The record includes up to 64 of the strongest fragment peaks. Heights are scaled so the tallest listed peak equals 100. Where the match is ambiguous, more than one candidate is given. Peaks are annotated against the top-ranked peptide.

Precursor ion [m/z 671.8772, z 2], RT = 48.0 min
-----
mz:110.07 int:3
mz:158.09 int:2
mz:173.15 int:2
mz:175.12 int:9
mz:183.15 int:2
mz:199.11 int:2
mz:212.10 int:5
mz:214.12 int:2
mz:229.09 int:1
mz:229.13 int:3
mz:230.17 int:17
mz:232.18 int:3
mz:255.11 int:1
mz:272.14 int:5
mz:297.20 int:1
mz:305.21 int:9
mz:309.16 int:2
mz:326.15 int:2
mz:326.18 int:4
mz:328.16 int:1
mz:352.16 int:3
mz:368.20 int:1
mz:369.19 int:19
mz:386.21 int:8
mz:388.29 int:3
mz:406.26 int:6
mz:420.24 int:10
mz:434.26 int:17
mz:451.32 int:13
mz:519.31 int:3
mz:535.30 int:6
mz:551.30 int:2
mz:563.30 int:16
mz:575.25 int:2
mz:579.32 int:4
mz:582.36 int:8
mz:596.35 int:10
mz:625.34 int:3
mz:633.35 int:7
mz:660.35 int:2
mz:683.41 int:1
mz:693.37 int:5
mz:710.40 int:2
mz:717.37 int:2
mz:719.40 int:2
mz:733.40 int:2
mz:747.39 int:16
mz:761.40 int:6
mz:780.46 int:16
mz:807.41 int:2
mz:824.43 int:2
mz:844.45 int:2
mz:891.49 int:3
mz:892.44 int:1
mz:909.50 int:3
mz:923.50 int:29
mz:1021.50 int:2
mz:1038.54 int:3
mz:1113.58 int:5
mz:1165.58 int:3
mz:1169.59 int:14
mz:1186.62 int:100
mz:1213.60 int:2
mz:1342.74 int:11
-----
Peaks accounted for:
| m/z | ion |
|---|---|
| 175.12 | y1 |
| 386.21 | y3 |
| 596.35 | y5 |
| 710.40 | y6 |
| 824.43 | y7 |
| 923.50 | y8 |
| 420.24 | b1 |
| 519.31 | b2 |
| 633.35 | b3 |
| 747.39 | b4 |
| 844.45 | b5 |
| 158.09 | y1-NH3 |
| 272.14 | y2-NH3 |
| 368.20 | y3-H2O |
| 369.19 | y3-NH3 |
| 579.32 | y5-NH3 |
| 693.37 | y6-NH3 |
| 807.41 | y7-NH3 |
| 719.40 | a4 |
| 1342.74 | parent |
| 326.15 | int(NNP) |
| 328.16 | int(VNN) |
| 305.21 | tag ion |
Ranking:
- (tmtpro)-DVNNPLPNR | high
Modifications: a TMTpro tag on the N-terminus
Precursor mass error: +5.4 ppm
Share of listed intensity explained: 36%
Cleavages seen: 7 of 8
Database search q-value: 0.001
Protein match: N-acetylgalactosaminyltransferase 7 (Galnt7, Q80VA0)
Position in protein: 46-54
Neutral mass: 1341.740 Da
Residues the ladder does not order: P7-N8

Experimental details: Organism: Mus musculus. Experimental condition: material: chondrocytes; extract: total protein (unenriched); fraction: 08. Protein digestion was performed with trypsin. Acquired on Orbitrap Fusion Lumos.